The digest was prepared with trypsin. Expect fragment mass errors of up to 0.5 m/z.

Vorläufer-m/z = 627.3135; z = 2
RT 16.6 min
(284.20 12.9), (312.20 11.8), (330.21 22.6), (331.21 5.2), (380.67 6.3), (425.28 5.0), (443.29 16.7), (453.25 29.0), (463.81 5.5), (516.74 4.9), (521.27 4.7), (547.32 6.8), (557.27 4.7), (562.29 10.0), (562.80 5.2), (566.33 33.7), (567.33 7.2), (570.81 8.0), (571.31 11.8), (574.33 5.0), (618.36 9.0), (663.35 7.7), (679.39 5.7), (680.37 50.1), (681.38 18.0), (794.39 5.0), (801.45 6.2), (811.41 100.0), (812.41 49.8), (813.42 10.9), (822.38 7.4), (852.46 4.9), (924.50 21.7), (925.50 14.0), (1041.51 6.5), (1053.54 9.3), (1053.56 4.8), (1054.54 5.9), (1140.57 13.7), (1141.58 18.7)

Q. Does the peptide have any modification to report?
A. None to report.

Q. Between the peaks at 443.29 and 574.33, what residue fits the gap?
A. Gap of 131.04 observed, consistent with residue mass 131.04 for methionine (M).

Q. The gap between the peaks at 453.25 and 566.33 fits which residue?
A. Subtraction gives 113.08, which matches the residue mass of leucine or isoleucine (L/I) (113.08).

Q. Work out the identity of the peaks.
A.
| m/z | ion |
|---|---|
| 312.20 | b3-H2O |
| 330.21 | b3 |
| 425.28 | b4-H2O |
| 443.29 | b4 |
| 453.25 | y3 |
| 557.27 | b5-NH3 |
| 566.33 | y4 |
| 567.33 | y4 isotope |
| 570.81 | y9 2+ |
| 574.33 | b5 |
| 618.36 | prec-H2O 2+ |
| 663.35 | y5-NH3 |
| 680.37 | y5 |
| 681.38 | y5 isotope |
| 794.39 | y6-NH3 |
| 801.45 | b7 |
| 811.41 | y6 |
| 812.41 | y6 isotope |
| 924.50 | y7 |
| 925.50 | y7 isotope |
| 1053.54 | y8 |
| 1140.57 | y9 |

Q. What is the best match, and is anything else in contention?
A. ISEIMNIYDR
Chance of being right: 99%

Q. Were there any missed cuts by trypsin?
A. None were missed.

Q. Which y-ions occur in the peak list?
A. y3, y4, y5, y6, y7, y8 and y9.

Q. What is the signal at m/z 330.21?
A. For m/z 330.21, the assignment is b3: the first 3 residues (ISE), charge 1+.